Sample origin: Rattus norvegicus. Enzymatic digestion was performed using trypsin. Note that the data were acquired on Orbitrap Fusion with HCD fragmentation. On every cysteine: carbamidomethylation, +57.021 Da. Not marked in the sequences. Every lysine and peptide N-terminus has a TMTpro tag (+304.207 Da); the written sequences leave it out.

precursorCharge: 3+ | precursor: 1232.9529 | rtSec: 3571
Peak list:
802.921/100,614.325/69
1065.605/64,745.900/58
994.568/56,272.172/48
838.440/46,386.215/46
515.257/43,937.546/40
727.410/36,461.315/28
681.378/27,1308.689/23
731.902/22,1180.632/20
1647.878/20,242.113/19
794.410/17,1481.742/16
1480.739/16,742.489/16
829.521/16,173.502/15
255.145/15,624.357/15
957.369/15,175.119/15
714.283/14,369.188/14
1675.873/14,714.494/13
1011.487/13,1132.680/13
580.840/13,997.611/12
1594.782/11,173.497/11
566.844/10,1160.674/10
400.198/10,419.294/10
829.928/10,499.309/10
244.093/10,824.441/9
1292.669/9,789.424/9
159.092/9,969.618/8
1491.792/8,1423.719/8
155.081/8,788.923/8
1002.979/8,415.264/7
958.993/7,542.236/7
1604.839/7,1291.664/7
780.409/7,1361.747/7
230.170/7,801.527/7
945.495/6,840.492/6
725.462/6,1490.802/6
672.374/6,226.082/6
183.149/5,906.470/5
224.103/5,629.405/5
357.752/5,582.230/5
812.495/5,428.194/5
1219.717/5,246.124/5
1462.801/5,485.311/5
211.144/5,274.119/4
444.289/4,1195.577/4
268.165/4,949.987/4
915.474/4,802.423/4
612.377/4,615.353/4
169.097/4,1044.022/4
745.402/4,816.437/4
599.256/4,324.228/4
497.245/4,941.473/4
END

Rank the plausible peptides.
RPAISPAYSNENAPGSWNGDQDAGPLLVENPR, 99%

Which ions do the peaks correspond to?
  155.081 int PG
  159.092 imm(W)
  169.097 int PA
  175.119 y1
  183.149 int PL-CO
  211.144 int PL
  224.103 int PGS-H2O
  226.082 int NE-H2O
  242.113 int PGS
  244.093 int NE
  246.124 int SW-CO
  255.145 y2-NH3
  268.165 int GPL
  272.172 y2
  274.119 int SW
  324.228 int PLL
  369.188 y3-NH3
  386.215 y3
  415.264 b5 2+
  428.194 int PGSW
  461.315 b1
  497.245 y4-H2O
  499.309 b7 2+
  515.257 y4
  542.236 int PGSWN
  580.840 b8 2+
  599.256 int PGSWNG
  612.377 b3-NH3
  614.325 y5
  615.353 b9-H2O 2+
  624.357 b9 2+
  629.405 b3
  672.374 b10-H2O 2+
  681.378 b10 2+
  714.494 a4
  725.462 b4-NH3
  727.410 y6
  742.489 b4
  745.900 b11 2+
  794.410 b12-NH3 2+
  801.527 a5
  802.921 b12 2+
  812.495 b5-NH3
  829.521 b5
  829.928 b13-NH3 2+
  838.440 b13 2+
  840.492 y7
  906.470 b15-H2O 2+
  915.474 b15 2+
  937.546 y8
  949.987 b16-H2O 2+
  958.993 b16 2+
  969.618 a7
  994.568 y9
  997.611 b7
  1002.979 y19-NH3 2+
  1011.487 y19 2+
  1065.605 y10
  1132.680 a8
  1160.674 b8
  1180.632 y11
  1291.664 y12-NH3
  1292.669 y12-NH3 M+1
  1308.689 y12
  1361.747 b10
  1423.719 y13
  1462.801 a11
  1480.739 y14
  1481.742 y14 M+1
  1490.802 b11
  1491.792 b11 M+1
  1594.782 y15
  1604.839 b12
  1647.878 a13
  1675.873 b13

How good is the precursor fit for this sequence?
Computed m/z 1232.9490, giving +3.1 ppm error.

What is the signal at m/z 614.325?
m/z 614.325 is assigned as y5, that is, the last 5 residues (VENPR), charge 1+.